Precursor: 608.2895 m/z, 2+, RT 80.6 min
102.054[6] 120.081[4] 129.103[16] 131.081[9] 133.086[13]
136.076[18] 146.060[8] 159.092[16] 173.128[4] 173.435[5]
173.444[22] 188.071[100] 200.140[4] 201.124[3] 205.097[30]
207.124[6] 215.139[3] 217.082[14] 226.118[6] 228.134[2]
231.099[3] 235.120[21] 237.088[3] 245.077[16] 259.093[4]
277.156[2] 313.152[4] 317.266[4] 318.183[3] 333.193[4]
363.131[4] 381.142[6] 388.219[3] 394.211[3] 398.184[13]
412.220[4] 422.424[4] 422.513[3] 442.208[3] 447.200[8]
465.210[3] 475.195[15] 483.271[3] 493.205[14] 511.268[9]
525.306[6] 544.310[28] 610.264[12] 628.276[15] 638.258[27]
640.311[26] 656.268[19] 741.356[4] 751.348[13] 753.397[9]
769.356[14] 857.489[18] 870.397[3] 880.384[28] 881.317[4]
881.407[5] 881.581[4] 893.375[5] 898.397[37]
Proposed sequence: EEPHYIEIW
Estimated confidence: high
Runners-up: none in contention
Mods: none | Chemical formula: C58H78N12O17 | Monoisotopic mass: 1214.5608 Da | Error: +3.0 ppm | Explained intensity: 45% | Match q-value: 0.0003 | Source protein: Selenocysteine insertion sequence-binding protein 2 (SECISBP2, Q96T21) | Stretches of unproven order: P3-H4
Assignments: a1 102.054, imm(Y) 136.076, imm(W) 159.092, y1 205.097, a2 231.099, b2 259.093, y2 318.183, internal PHY 398.184, a4 465.210, b4-H2O 475.195, b4 493.205, internal PHYI 511.268, a5 628.276, b5-H2O 638.258, internal PHYIE 640.311, b5 656.268, a6 741.356, b6-H2O 751.348, internal PHYIEI 753.397, b6 769.356, a7 870.397, b7-H2O 880.384, b7 898.397

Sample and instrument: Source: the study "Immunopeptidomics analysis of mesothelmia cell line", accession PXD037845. Organism of origin: Homo sapiens. Digestion: none; peptides measured without protease treatment. Measured on Orbitrap Fusion.